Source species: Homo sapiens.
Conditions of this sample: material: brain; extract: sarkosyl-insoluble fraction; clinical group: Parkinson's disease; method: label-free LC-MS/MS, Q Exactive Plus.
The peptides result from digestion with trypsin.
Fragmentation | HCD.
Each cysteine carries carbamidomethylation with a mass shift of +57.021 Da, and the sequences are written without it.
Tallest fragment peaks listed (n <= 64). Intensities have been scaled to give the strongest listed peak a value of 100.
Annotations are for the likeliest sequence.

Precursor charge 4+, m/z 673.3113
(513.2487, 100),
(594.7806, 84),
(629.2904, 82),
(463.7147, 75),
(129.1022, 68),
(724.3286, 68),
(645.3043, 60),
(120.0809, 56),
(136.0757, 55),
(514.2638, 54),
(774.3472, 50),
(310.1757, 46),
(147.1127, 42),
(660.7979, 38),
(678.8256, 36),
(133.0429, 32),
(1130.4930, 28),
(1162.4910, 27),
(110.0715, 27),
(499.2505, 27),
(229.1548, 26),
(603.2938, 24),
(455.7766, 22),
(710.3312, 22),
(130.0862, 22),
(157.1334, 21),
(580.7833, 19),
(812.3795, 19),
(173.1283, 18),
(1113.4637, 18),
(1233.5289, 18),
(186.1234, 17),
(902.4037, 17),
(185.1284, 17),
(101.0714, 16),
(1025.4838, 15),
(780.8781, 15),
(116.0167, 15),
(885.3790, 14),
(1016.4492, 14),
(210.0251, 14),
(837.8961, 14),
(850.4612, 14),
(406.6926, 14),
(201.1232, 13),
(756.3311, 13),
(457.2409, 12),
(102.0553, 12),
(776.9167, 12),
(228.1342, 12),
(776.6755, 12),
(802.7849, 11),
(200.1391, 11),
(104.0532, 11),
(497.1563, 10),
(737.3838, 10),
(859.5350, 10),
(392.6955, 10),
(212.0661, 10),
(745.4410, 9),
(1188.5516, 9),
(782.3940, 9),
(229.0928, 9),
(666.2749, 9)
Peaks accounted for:
147.11 → y1+
310.18 → y2+
457.24 → y3+
514.26 → y4+
645.30 → y5+
774.35 → y6+
902.40 → y7+
1016.45 → y8+
1130.49 → y9+
812.38 → b7+
406.69 → b7++
463.71 → b8++
1025.48 → b9+
513.25 → b9++
1188.55 → b10+
594.78 → b10++
724.33 → b12++
780.88 → b13++
837.90 → b14++
129.10 → y1-H2O+
130.09 → y1-NH3+
756.33 → y6-H2O+
885.38 → y7-NH3+
1113.46 → y9-NH3+
200.14 → int. IN-CO
228.13 → int. IN
229.09 → int. NN
101.07 → immonium Q
102.06 → immonium E
104.05 → immonium M
110.07 → immonium H
120.08 → immonium F
133.04 → immonium C(cam)
136.08 → immonium Y
Proposed peptide: ASSRSWHNVYCVINNQEMGFYK
Estimated probability: 0.99
Other possibilities: -
Modifications: only the fixed ones
Chemical formula: C118H172N34O35S2
Mass error: -0.2 ppm
Cleavages seen: 14 of 21
Source protein: Spectrin beta chain, non-erythrocytic 1 (SPTBN1, Q01082)
Taxon: Homo sapiens
Precursor neutral mass: 2689.216 Da